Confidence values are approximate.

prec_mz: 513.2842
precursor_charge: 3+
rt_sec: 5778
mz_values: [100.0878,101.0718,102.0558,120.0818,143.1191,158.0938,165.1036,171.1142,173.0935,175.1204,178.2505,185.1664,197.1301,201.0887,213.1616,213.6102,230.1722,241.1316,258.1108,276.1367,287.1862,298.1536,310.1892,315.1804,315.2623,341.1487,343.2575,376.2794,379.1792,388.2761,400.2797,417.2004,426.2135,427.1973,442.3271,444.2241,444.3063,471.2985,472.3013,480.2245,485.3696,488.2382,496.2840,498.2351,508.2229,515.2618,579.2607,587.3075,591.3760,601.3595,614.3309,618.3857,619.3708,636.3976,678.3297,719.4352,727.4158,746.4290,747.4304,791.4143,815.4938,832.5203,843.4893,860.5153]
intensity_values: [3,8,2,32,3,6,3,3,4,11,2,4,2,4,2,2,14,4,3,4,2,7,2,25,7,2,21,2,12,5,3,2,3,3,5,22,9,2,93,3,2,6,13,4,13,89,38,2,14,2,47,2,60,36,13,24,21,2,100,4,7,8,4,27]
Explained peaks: {"b(4)": 747.4304, "b(2)": 472.3013, "y(5)-CH4SO": 515.2618, "b(3)": 619.3708, "y(6)-CH4SO": 614.3309, "y(5)": 579.2607, "imm. F": 120.0818, "b(5)": 860.5153, "y(3)-CH4SO": 315.1804, "a(4)": 719.4352, "y(4)-CH4SO": 444.2241, "y(7)-CH4SO": 727.4158, "b(1)": 343.2575, "intact tag": 230.1722, "a(3)": 591.3760, "y(4)": 508.2229, "y(6)": 678.3297, "y(3)": 379.1792, "y(1)": 175.1204, "a(2)": 444.3063, "imm. Q": 101.0718, "a(5)": 832.5203, "a(1)": 315.2623, "y(1)-NH3": 158.0938, "y(7)": 791.4143, "int LV-CO": 185.1664, "int FQ": 276.1367, "int AE-CO": 173.0935, "b(5)-NH3": 843.4893, "int AE": 201.0887, "int VA-CO": 143.1191, "int AEG": 258.1108, "int VA": 171.1142, "b(3)-H2O": 601.3595, "int LV": 213.1616, "imm. E": 102.0558}
Best hit: (tmt)-LEFQLVAEGM(ox)R
P(correct): 99%
Next best: nothing close
Modified residues: a TMT 6/10/11-plex tag on the N-terminus and oxidation on M10
Molecular formula: C65[13C]4H113N16[15N]O20S
Intensity explained: 85%
Bond coverage: 9 of 10
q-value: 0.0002
Protein match: AAA ATPase (Dhaf_0648, B8FVS7)
Protein positions: 210-220
Organism: Desulfitobacterium hafniense
Observed mass: 1536.831 Da

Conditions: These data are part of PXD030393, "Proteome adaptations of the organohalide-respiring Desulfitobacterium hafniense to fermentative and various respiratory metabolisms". Sample origin: Desulfitobacterium hafniense DCB-2. Sample details: strain: DCB-2; material: cells; extract: OFF-Gel peptide fraction; fraction: 02. The protease used was trypsin. Instrument = Orbitrap Fusion Lumos; fragmentation = HCD.